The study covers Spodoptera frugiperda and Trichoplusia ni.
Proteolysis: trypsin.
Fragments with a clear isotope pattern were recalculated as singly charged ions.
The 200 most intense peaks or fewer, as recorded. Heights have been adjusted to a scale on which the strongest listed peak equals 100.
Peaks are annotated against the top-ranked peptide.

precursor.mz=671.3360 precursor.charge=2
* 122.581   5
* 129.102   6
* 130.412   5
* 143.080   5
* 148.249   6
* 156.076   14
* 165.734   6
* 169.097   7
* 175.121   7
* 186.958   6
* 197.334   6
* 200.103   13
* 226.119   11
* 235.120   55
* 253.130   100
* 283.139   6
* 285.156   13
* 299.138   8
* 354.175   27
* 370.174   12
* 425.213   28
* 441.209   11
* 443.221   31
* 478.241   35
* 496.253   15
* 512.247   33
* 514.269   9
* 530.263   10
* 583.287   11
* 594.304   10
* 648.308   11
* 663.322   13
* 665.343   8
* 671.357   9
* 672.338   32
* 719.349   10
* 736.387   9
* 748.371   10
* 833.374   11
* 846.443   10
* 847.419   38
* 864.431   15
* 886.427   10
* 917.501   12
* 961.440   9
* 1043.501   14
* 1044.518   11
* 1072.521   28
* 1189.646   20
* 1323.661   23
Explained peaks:
* 156.076 = y1
* 253.130 = y2
* 478.241 = y4
* 748.371 = y7
* 443.221 = y8^2
* 1043.501 = y10
* 200.103 = b2
* 594.304 = b6
* 665.343 = b7
* 736.387 = b8
* 864.431 = b9
* 235.120 = y2-18
* 648.308 = b7-17
* 719.349 = b8-17
* 847.419 = b9-17
* 1072.521 = b11-17
* 143.080 = int(AA)
* 226.119 = int(QP)
* 354.175 = int(QPQ)
* 425.213 = int(AQPQ)
Ranked matches:
1. QAVSAHAAQPQPH [99%]
Molecular formula: C57H88N20O18
Precursor mass error: -0.8 ppm
Cleavages seen: 9 of 12
Protein match: Oxysterol-binding protein 1 isoform X1 (LOC113496964, A0A7E5VVM3)
Taxon: Trichoplusia ni
Termini: one end was not made by the enzyme
Order not shown by the fragments: Q1-A2, S4-A5, P10-Q11